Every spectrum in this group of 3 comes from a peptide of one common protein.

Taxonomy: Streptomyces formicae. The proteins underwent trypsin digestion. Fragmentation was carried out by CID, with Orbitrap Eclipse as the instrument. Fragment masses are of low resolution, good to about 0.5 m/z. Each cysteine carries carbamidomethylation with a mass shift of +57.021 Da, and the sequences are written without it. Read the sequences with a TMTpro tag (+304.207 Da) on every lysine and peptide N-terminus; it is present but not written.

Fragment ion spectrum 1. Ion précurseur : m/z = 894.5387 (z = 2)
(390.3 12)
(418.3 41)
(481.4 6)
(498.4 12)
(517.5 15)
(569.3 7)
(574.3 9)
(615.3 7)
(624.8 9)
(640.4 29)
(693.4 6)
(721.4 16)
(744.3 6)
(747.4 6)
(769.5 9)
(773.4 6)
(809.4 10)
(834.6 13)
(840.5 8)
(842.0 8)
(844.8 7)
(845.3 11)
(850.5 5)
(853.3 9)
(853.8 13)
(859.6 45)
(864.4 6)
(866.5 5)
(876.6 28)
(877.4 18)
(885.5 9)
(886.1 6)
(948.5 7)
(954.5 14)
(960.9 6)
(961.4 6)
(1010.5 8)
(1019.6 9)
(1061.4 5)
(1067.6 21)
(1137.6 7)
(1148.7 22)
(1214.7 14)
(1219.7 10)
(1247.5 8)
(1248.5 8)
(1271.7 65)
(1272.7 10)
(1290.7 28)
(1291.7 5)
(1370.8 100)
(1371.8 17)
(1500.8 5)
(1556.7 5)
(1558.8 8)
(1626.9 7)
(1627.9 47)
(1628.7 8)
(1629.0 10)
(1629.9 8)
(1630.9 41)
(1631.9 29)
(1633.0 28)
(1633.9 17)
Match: IVGFLNAEAAPLLR [0.99]
Ion assignments: a1 (390.3); b1 (418.3); y4-NH3 (481.4); y4 (498.4); b2 (517.5); y5 (569.3); b3 (574.3); y6 (640.4); a4 (693.4); b4 (721.4); y7 (769.5); b5 (834.6); y8 (840.5); precursor-H2O²⁺ (885.5); b6 (948.5); y9 (954.5); b7 (1019.6); y10 (1067.6); b8 (1148.7); y11 (1214.7); b9 (1219.7); y12 (1271.7); b10 (1290.7); b10 M+1 (1291.7); y13 (1370.8); y13 M+1 (1371.8); b12 (1500.8)

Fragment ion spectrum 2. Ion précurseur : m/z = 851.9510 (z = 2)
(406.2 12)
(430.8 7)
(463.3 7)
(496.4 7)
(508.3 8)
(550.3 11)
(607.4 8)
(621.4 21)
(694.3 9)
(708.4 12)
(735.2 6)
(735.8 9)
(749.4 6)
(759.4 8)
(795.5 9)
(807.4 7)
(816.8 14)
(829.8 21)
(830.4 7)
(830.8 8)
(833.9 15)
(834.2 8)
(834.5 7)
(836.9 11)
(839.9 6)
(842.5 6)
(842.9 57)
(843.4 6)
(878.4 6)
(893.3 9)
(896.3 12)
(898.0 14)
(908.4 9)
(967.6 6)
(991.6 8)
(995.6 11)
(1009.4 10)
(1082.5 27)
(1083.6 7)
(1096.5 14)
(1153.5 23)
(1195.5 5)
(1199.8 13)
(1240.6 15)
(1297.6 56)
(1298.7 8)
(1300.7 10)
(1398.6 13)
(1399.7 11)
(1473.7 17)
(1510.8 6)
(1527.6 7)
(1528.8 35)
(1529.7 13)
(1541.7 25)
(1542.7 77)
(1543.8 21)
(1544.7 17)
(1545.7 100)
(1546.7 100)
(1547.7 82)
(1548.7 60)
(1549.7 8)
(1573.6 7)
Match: TGSASSTLSGFVER [0.99]
Ion assignments: b1 (406.2); b2 (463.3); b3 or y4 (550.3); y5 (607.4); b4 (621.4); y6 (694.3); b5 (708.4); b6 (795.5); y7 (807.4); precursor-H2O²⁺ (842.9); b7-H2O (878.4); b7 (896.3); y8 (908.4); b8-H2O (991.6); y9 (995.6); b8 (1009.4); y10 (1082.5); y10 M+1 (1083.6); b9 (1096.5); y11 or b10 (1153.5); y12 (1240.6); y13 (1297.6); y13 M+1 (1298.7); b11 (1300.7); b13-H2O (1510.8); b13 (1528.8); b13 M+1 (1529.7)

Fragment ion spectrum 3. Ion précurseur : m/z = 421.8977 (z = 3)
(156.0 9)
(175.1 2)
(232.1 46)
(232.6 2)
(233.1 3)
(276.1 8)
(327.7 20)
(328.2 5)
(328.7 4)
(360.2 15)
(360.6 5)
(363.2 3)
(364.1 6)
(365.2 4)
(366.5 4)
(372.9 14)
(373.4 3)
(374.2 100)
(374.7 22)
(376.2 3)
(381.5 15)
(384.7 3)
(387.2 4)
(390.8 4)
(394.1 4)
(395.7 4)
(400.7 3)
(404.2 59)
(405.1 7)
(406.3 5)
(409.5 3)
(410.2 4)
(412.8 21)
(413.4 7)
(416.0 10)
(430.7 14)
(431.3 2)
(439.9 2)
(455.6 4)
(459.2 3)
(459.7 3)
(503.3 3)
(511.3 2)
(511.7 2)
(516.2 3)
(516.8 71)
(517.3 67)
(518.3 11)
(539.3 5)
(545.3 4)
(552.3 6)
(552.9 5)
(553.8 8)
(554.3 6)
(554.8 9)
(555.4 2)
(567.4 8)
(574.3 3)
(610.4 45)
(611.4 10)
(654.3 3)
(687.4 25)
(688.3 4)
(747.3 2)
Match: AYAHLGDGR [0.99]
Ion assignments: y1 (175.1); y2 (232.1); y6²⁺ (327.7); y7²⁺ (363.2); b4²⁺ (374.2); b1 (376.2); y4 (404.2); y4 M+1 (405.1); precursor-H2O³⁺ (416.0); b5²⁺ (430.7); a2 (511.3); b7²⁺ (516.8); y5 (517.3); y5 M+1 (518.3); b2 (539.3); b3 (610.4); b3 M+1 (611.4); y6 (654.3); b4 (747.3)

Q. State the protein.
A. Putative transcriptional regulator (KY5_1389c, A0A291Q4I0).

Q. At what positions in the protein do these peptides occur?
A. TGSASSTLSGFVER (89-102), IVGFLNAEAAPLLR (183-196), AYAHLGDGR (301-309).

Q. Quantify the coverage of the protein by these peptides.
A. In residues: 37 of 449, or 8%.